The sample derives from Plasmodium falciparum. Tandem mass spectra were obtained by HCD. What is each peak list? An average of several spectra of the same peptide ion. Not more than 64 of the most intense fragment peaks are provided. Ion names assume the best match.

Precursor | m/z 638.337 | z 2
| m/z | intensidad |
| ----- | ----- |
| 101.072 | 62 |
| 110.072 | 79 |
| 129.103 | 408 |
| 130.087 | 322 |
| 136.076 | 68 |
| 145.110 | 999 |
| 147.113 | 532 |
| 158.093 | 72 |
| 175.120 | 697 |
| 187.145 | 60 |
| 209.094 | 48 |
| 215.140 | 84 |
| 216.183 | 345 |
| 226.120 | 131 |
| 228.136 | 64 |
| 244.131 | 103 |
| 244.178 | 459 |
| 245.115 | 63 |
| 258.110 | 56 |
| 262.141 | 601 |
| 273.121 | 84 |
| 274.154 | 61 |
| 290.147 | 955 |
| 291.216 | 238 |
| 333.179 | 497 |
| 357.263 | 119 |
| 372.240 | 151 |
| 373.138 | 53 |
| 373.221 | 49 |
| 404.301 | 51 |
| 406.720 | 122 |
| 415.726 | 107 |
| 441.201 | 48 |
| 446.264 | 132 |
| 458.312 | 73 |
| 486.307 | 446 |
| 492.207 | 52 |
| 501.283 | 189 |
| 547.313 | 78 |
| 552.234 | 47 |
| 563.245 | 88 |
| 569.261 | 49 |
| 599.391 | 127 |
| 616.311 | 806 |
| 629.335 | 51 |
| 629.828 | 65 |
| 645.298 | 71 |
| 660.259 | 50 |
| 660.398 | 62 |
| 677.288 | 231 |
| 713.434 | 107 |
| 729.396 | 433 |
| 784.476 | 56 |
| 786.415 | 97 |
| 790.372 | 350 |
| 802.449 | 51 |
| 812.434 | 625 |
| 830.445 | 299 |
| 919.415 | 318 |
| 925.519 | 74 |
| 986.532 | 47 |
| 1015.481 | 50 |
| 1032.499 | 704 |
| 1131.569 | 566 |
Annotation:
  145.110 cleaved tag
  290.147 y(2)+
  1032.499 y(9)+
  175.120 y(1)+
  244.178 b(1)+
  486.307 b(3)+
  790.372 y(7)+
  216.183 a(1)+
  919.415 y(8)+
  677.288 y(6)+
  599.391 b(4)+
  357.263 b(2)+
  713.434 b(5)+
  563.245 y(5)+
  273.121 y(2)-NH3+
  458.312 a(3)+
  158.093 y(1)-NH3+
  629.828 prec-NH3++
  784.476 b(6)+
  492.207 y(4)+
  629.335 prec-H2O++
  1015.481 y(9)-NH3+
  660.259 y(6)-NH3+
  986.532 b(8)+
Proposed peptides:
* [iTRAQ4plex]-VLELNASDDR [0.99]
Mods: an iTRAQ 4-plex tag on the N-terminus
Monoisotopic mass: 1274.6588 Da
Residues the ladder does not order: S7-D8